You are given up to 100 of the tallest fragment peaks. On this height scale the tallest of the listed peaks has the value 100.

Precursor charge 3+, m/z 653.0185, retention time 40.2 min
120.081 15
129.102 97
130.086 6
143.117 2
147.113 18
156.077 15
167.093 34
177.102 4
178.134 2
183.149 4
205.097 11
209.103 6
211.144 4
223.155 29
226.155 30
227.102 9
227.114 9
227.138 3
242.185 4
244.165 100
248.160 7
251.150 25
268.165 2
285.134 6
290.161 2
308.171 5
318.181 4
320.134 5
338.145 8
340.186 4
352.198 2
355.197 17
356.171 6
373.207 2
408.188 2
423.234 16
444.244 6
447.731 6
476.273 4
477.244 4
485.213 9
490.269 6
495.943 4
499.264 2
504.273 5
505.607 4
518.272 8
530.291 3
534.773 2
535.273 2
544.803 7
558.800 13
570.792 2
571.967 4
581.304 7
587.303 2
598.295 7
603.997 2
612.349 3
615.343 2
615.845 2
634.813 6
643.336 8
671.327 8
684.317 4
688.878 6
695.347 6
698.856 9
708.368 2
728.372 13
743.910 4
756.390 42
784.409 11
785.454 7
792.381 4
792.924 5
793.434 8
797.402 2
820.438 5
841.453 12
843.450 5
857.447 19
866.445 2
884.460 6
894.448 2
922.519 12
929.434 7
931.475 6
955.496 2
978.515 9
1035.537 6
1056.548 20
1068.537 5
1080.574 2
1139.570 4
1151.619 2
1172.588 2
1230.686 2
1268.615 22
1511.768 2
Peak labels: 147.113 (y1); 244.165 (y2); 373.207 (y3); 444.244 (y4); 581.304 (y5); 728.372 (y6); 841.453 (y7); 1035.537 (y8); 518.272 (y8²⁺); 1172.588 (y9); 1511.768 (y12); 756.390 (y12²⁺); 820.438 (y13²⁺); 603.997 (y15³⁺); 205.097 (b2); 318.181 (b3); 785.454 (b7); 922.519 (b8); 558.800 (b9²⁺); 615.343 (b10²⁺); 688.878 (b11²⁺); 792.924 (b13²⁺); 857.447 (b14²⁺); 129.102 (y1-H2O); 130.086 (y1-NH3); 226.155 (y2-H2O); 227.138 (y2-NH3); 355.197 (y3-H2O); 698.856 (y11-H2O²⁺); 784.409 (b13-NH3²⁺); 177.102 (a2); 209.103 (int(HA)); 223.155 (int(IH-CO)); 227.102 (int(PE)); 242.185 (int(IK)); 251.150 (int(IH)); 285.134 (int(FH)); 308.171 (int(H(+57.02)I)); 320.134 (int(HAE-H2O)); 338.145 (int(HAE)); 340.186 (int(PEI)); 356.171 (int(FHA)); 477.244 (int(PEIH)); 485.213 (int(FHAE)); 671.327 (int(PEIHH(+57.02))); 120.081 (immonium F); 615.845 (b10²⁺ 13C)
Best hit: FGIKPEIHH(+57.02)IFHAEPK (80%); or FGIKPEIH(+57.02)HIFHAEPK (5%)
Source protein: Dolichyl-diphosphooligosaccharide--protein glycosyltransferase subunit SWP1 (SWP1, Q02795); Location: 174-189; Measured neutral mass: 1956.034 Da

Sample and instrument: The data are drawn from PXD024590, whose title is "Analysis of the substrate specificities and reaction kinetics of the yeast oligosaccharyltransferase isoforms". The sample comes from Saccharomyces cerevisiae. The sample: strain: BY4742 derivative; material: purified oligosaccharyltransferase complex; genotype: OST3 complex only (ost6 deletion, OST3 overexpression, OST4-1D4 tag); extract: tryptic peptides, EndoH deglycosylated. The digest was prepared with trypsin. Fragment spectra were generated by HCD and measured on Q Exactive.